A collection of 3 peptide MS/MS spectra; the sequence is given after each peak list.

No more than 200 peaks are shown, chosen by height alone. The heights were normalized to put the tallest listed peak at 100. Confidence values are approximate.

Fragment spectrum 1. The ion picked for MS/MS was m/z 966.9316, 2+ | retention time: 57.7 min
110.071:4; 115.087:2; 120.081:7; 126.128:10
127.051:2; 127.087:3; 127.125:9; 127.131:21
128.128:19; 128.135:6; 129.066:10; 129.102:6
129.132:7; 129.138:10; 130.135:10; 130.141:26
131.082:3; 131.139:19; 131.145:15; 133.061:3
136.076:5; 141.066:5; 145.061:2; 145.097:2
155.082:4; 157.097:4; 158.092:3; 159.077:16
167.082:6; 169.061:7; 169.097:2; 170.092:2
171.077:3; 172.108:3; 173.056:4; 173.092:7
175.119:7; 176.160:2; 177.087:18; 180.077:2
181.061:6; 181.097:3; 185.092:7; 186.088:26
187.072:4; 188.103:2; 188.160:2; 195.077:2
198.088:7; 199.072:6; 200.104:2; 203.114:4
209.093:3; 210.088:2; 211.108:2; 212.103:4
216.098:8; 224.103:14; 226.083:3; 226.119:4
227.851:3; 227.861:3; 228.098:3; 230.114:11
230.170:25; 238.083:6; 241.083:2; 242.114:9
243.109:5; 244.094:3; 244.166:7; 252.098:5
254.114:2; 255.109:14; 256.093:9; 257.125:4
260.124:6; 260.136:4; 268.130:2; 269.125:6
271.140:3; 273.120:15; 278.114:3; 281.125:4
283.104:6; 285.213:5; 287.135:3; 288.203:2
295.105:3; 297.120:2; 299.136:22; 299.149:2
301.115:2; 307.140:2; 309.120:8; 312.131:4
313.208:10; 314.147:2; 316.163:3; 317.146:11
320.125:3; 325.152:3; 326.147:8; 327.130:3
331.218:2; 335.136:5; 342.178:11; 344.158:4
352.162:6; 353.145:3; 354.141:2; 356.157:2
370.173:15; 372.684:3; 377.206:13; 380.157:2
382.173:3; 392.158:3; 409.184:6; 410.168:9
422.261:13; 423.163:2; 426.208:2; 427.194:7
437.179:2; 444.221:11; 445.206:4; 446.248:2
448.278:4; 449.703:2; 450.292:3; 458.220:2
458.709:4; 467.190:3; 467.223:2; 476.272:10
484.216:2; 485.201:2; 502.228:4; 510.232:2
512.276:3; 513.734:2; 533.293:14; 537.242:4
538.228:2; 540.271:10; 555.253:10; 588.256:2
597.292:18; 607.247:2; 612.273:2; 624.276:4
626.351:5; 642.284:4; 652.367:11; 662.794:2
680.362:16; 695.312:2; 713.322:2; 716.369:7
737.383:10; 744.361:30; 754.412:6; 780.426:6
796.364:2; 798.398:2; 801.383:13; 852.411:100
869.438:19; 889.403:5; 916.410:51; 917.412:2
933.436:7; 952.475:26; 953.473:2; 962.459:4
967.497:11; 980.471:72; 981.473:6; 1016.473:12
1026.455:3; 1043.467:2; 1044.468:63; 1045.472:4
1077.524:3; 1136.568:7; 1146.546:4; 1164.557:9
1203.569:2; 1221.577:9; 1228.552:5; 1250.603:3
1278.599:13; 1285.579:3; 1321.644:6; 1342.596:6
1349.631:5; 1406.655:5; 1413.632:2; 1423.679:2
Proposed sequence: [TMT6plex]-M[Oxidation]YGFGDQPSGGAGQSATG (very strong)
Calculated monoisotopic mass: 1931.8522 Da; Cleavages seen: 12 of 17; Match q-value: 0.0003; Termini: one end was not made by the enzyme
Ion assignments: 852.411 = b6-64, 980.471 = b7-64, 1044.468 = b7, 916.410 = b6, 744.361 = b4, 130.141 = reporter ion, 186.088 = int(GGA), 230.170 = tag ion, 299.136 = int(PSGG), 127.131 = reporter ion, 128.128 = reporter ion, 131.139 = reporter ion, 177.087 = y2, 597.292 = b3, 159.077 = y2-18, 680.362 = b4-64, 370.173 = int(QPSG), 131.145 = reporter ion, 273.120 = int(GQS), 533.293 = b3-64, 224.103 = int(PSG-18), 255.109 = int(GQS-18), 801.383 = b5, 377.206 = b1, 1278.599 = b11-64, 1016.473 = a7, 230.114 = y3-18, 317.146 = y4-18, 130.135 = reporter ion, 476.272 = b2-64, 129.138 = reporter ion, 737.383 = b5-64, 540.271 = b2, 126.128 = reporter ion, 1164.557 = b9-64, 1221.577 = b10-64, 242.114 = int(PSG), 127.125 = reporter ion, 427.194 = int(PSGGAG), 129.132 = reporter ion, 120.081 = imm. F, 716.369 = a4, 269.125 = int(QSA-18), 260.124 = int(SAT), 128.135 = reporter ion, 981.473 = b7-64+i, 1342.596 = b11, 1406.655 = b13-64, 243.109 = int(GGAG), 136.076 = imm. Y, 1228.552 = b9, 889.403 = y11, 1349.631 = b12-64, 344.158 = int(AGQS), 502.228 = y6-18, 257.125 = int(AGQ), 1045.472 = b7+i, 445.206 = y5-18, 1026.455 = b7-18, 320.125 = int(FGD), 287.135 = int(QSA), 1077.524 = b8-64, 1285.579 = b10, 512.276 = a2, 917.412 = b6+i, 314.147 = int(GAGQ), 1413.632 = b12, 301.115 = int(GDQ)

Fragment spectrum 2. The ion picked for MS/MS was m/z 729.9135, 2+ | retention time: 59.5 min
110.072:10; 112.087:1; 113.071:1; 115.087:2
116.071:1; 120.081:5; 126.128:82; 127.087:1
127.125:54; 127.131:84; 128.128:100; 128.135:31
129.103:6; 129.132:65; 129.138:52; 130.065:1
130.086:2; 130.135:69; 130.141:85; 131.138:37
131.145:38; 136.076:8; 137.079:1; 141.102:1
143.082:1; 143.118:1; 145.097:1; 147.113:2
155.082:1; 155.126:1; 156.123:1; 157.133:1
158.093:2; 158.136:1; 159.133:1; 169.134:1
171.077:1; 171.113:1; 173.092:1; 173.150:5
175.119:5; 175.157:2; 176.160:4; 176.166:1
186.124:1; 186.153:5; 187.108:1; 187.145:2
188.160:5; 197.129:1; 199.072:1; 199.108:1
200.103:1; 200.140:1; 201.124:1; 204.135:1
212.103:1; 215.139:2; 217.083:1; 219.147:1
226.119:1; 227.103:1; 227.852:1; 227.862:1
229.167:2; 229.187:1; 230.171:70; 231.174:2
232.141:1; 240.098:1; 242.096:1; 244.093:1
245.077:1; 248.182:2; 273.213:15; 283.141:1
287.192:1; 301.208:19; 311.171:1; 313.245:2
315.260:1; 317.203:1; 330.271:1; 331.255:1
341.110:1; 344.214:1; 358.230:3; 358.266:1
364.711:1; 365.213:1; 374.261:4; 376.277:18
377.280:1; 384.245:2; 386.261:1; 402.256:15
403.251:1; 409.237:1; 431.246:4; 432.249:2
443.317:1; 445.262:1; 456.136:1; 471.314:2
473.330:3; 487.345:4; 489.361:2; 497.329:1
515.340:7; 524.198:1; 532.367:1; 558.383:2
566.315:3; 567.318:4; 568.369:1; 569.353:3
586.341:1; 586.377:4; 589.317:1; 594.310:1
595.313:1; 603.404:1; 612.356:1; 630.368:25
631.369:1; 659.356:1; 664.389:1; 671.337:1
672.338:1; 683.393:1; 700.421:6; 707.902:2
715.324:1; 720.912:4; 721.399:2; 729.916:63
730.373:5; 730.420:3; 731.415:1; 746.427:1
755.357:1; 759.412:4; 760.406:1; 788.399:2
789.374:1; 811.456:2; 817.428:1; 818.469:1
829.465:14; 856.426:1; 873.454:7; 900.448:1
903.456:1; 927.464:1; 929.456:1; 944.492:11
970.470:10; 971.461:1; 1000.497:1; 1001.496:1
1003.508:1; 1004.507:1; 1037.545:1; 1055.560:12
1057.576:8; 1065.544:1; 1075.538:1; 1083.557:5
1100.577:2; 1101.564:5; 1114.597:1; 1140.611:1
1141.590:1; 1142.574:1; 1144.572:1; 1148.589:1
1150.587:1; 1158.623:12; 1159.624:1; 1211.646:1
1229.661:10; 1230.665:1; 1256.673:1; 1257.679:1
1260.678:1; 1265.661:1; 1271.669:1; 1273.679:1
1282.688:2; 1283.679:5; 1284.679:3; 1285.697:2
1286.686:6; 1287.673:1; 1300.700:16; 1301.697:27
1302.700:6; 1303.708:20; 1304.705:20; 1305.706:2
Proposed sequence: [TMT6plex]-ATLDED[Dehydrated]NLK[TMT6plex] (strong)
Calculated monoisotopic mass: 1457.8132 Da; Cleavages seen: 8 of 8; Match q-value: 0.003
Ion assignments: 128.128 = reporter ion, 130.141 = reporter ion, 127.131 = reporter ion, 126.128 = reporter ion, 230.171 = tag ion, 130.135 = reporter ion, 129.132 = reporter ion, 729.916 = precursor^2, 127.125 = reporter ion, 129.138 = reporter ion, 131.145 = reporter ion, 131.138 = reporter ion, 128.135 = reporter ion, 630.368 = b4, 301.208 = b1, 376.277 = y1, 402.256 = b2, 273.213 = a1, 829.465 = y5, 1055.560 = a8, 1158.623 = y8, 944.492 = y6, 970.470 = b7, 1057.576 = y7, 515.340 = b3, 700.421 = y4, 1083.557 = b8, 487.345 = a3, 586.377 = y3-17, 374.261 = a2, 759.412 = b5, 720.912 = precursor-18^2, 730.420 = precursor^2+i, 721.399 = precursor-17^2, 489.361 = y2, 384.245 = b2-18, 811.456 = y5-18, 231.174 = tag ion+i, 497.329 = b3-18, 731.415 = a5, 856.426 = b6, 927.464 = y6-17, 377.280 = y1+i, 612.356 = b4-18, 341.110 = int(ED[Dehydrated]N), 631.369 = b4+i, 1065.544 = b8-18, 1141.590 = y8-17, 1140.611 = y8-18, 1159.624 = y8+i, 456.136 = int(DED[Dehydrated]N), 683.393 = y4-17, 358.266 = y1-18, 603.404 = y3

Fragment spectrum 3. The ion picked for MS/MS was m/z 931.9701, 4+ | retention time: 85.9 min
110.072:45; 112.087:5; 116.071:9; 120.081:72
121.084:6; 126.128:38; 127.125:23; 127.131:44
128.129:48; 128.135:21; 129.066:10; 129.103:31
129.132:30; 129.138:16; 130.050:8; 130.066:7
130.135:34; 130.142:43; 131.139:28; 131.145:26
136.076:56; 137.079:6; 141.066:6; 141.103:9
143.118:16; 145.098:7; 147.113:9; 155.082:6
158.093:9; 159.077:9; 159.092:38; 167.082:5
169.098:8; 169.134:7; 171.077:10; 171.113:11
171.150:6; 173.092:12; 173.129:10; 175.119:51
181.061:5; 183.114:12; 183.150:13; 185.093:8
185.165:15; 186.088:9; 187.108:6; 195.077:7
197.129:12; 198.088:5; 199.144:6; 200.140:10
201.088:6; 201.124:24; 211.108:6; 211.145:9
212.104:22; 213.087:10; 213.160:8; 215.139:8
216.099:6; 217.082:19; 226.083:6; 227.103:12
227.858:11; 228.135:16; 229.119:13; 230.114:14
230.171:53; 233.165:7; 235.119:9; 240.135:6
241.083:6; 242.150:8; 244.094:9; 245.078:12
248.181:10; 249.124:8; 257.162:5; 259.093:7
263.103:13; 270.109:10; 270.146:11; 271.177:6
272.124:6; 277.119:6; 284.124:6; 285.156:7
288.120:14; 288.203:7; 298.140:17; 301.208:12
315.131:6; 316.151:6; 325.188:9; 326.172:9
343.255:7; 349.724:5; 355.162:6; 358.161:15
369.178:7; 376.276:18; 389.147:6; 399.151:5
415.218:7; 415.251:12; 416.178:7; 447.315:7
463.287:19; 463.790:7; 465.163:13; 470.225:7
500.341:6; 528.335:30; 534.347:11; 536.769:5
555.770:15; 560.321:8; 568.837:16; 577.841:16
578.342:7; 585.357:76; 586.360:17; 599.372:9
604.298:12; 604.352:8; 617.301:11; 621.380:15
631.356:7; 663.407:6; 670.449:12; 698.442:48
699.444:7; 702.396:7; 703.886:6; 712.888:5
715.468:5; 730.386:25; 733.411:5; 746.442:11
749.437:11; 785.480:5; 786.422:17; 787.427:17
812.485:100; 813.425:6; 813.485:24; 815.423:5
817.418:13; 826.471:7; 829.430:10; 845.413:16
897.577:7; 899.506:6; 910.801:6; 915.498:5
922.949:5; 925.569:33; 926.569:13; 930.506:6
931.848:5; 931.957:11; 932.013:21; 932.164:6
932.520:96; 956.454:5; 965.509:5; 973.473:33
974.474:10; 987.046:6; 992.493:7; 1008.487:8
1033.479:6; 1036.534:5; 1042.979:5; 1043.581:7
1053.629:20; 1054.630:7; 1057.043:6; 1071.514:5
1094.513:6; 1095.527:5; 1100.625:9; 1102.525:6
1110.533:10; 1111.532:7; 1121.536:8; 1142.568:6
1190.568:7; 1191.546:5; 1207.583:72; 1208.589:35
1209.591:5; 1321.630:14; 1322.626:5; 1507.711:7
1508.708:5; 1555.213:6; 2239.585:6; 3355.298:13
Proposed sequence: [TMT6plex]-AGGLGLNLQTADTVVIFDSDWNPHQDLQAQDR isolated at M+1 (very strong)
Calculated monoisotopic mass: 3722.8492 Da; Cleavages seen: 18 of 31; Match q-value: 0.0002
Ion assignments: 812.485 = b7, 585.357 = b5, 120.081 = imm. F, 1207.583 = y10, 230.171 = tag ion, 175.119 = y1, 698.442 = b6, 128.129 = reporter ion, 110.072 = imm. H, 127.131 = reporter ion, 130.142 = reporter ion, 159.092 = imm. W, 126.128 = reporter ion, 1208.589 = y10+i, 130.135 = reporter ion, 973.473 = y8, 925.569 = b8, 129.132 = reporter ion, 528.335 = b4, 131.139 = reporter ion, 131.145 = reporter ion, 730.386 = y6, 201.124 = int(TV), 813.485 = b7+i, 127.125 = reporter ion, 212.104 = int(NP), 128.135 = reporter ion, 1053.629 = b9, 217.082 = int(DT), 298.140 = int(DTV-18), 586.360 = b5+i, 129.138 = reporter ion, 845.413 = y7, 143.118 = int(GL-28), 228.135 = int(LN), 185.165 = int(VI-28), 555.770 = y9^2, 1321.630 = y11, 230.114 = int(QT), 288.120 = int(TAD), 229.119 = int(DL), 465.163 = int(FDSD), 263.103 = int(FD), 926.569 = b8+i, 415.251 = b3, 183.114 = int(TV-18), 173.092 = int(TA), 604.298 = y10^2, 301.208 = b1, 670.449 = a6, 617.301 = y5, 171.113 = int(GL), 200.140 = int(LN-28), 270.109 = int(TAD-18), 974.474 = y8+i, 1110.533 = y9, 173.129 = int(TV-28), 235.119 = int(PH), 158.093 = y1-17, 244.094 = int(QD), 213.160 = int(VI), 242.150 = int(LQ), 1054.630 = b9+i, 1111.532 = y9+i, 699.444 = b6+i, 416.178 = int(QTAD), 1507.711 = y12, 285.156 = int(GLN), 415.218 = int(DTVV), 897.577 = a8, 1190.568 = y10-17, 145.098 = int(TA-28), 155.082 = int(TA-18), 216.099 = int(QD-28), 171.150 = int(VV-28), 500.341 = a4, 315.131 = int(AQD), 316.151 = int(DTV), 199.144 = int(VV), 121.084 = imm. F+i, 389.147 = int(SDW), 1322.626 = y11+i, 1209.591 = y10+2i, 956.454 = y8-17, 1508.708 = y12+i, 112.087 = imm. R-17, 1042.979 = y17^2

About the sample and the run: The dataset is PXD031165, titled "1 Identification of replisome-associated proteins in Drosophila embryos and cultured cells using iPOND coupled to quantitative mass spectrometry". Organism: Drosophila melanogaster. Cleaved with trypsin. Frag. method: HCD.